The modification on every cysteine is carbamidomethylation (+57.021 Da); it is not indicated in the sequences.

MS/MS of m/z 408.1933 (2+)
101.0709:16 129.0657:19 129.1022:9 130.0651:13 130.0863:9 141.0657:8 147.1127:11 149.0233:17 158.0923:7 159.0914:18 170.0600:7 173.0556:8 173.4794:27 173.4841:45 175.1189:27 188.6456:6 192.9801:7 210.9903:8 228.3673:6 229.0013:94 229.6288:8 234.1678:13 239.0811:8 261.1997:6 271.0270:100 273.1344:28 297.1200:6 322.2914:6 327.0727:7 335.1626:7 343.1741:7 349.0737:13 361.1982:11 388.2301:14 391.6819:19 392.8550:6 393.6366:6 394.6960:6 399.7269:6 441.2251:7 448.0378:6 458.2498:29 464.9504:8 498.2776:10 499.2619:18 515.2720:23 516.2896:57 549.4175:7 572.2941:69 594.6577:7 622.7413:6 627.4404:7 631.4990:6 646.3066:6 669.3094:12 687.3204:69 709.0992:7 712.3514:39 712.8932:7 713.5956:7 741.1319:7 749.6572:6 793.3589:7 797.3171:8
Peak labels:
ion	m/z
a2	101.07
b2	129.07
y1-NH3	158.09
W immonium	159.09
y1	175.12
y6-H2O 2+	335.16
y2	361.20
y3-NH3	441.23
y3	458.25
y4	515.27
y5	572.29
y6-H2O	669.31
y6	687.32
Ranked matches:
#1 GADGGPWR | confident
Elemental formula: C35H50N12O11
Theoretical neutral mass: 814.3722 Da
Error: -0.2 ppm
Share of listed intensity explained: 29%
Cleavages seen: 6 of 7
Protein match: Glutamate--cysteine ligase (CHLRE_02g077100v5, A8IA77)
Species: Chlamydomonas reinhardtii
Neutral mass: 814.372 Da

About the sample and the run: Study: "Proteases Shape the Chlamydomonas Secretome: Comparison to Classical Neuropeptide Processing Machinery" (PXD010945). Sample origin: Chlamydomonas reinhardtii. Sample conditions: material: soluble secretome of mating gametes; extract: SDS-PAGE gel slice, tryptic digest. Enzyme: trypsin. Peptides were fragmented with HCD and the spectra were recorded on Orbitrap Fusion.